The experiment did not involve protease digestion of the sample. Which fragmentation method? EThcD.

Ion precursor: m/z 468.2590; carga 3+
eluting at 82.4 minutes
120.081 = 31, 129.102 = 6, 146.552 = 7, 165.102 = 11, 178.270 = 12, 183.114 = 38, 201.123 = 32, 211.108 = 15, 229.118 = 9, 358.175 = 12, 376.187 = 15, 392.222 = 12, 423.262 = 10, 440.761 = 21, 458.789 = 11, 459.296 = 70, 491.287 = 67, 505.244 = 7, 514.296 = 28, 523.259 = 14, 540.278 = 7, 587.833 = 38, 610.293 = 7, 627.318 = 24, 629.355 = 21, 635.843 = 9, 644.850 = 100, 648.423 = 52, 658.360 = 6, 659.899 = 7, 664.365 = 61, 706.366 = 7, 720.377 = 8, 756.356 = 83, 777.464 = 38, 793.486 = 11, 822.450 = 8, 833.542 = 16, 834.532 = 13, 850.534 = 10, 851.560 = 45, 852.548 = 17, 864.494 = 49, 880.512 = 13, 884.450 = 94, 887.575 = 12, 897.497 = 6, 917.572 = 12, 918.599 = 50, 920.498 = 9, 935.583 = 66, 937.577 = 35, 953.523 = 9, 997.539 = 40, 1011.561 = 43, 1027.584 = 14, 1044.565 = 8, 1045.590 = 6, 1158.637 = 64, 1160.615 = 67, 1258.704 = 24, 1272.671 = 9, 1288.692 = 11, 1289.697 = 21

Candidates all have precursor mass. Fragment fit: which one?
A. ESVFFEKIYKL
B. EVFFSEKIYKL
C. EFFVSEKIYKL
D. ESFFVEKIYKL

B, EVFFSEKIYKL.

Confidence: 0.99
Labelled peaks:
120.081	imm. F
201.123	a2
211.108	b2-H2O
229.118	b2
358.175	b3-H2O
376.187	b3
392.222	y9+++
423.262	y3
440.761	y7++
505.244	b4-H2O
514.296	y8++
523.259	b4
540.278	c4
587.833	y9++
610.293	b5
627.318	c5
629.355	z10++
644.850	c10++
648.423	z5
756.356	c6
777.464	z6
793.486	y6
864.494	z7
880.512	y7
884.450	c7
997.539	c8
1011.561	z8
1027.584	y8
1158.637	z9
1160.615	c9
1258.704	z10+H
1288.692	c10